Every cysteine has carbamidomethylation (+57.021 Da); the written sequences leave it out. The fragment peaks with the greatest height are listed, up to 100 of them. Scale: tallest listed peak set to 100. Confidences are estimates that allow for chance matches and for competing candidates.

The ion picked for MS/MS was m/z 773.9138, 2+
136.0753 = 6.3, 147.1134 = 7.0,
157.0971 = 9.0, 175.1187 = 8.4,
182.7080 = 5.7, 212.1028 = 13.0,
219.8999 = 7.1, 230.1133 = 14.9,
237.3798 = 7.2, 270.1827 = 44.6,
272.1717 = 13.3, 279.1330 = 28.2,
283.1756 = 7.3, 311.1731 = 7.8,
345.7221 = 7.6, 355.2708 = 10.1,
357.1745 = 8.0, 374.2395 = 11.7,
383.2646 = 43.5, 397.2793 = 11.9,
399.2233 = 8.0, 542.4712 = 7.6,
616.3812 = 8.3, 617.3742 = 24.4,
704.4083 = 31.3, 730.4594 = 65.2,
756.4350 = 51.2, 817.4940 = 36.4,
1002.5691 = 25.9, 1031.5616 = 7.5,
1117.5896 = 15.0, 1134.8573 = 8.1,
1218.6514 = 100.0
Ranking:
  GATVTDNAIFTALPR (99%)
Share of listed intensity explained: 40%
Bonds covered: 8 of 14
Order not shown by the fragments: G1-T3, N7-A8, F10-L13
Labelled peaks:
175.1187	y1
272.1717	y2
704.4083	y6
817.4940	y7
1002.5691	y9
1117.5896	y10
1218.6514	y11
230.1133	b3
212.1028	b3-H2O
311.1731	b4-H2O

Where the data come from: Species in the dataset: Spodoptera frugiperda and Trichoplusia ni. The sample: strain: High Five; material: cells; extract: tryptic peptides, high pH reversed-phase prefractionated; method: MaxQuant Andromeda peak list, HCD FTMS. Enzyme: trypsin. Multiply charged fragments may be listed at their singly charged m/z, since the data were charge-deconvoluted.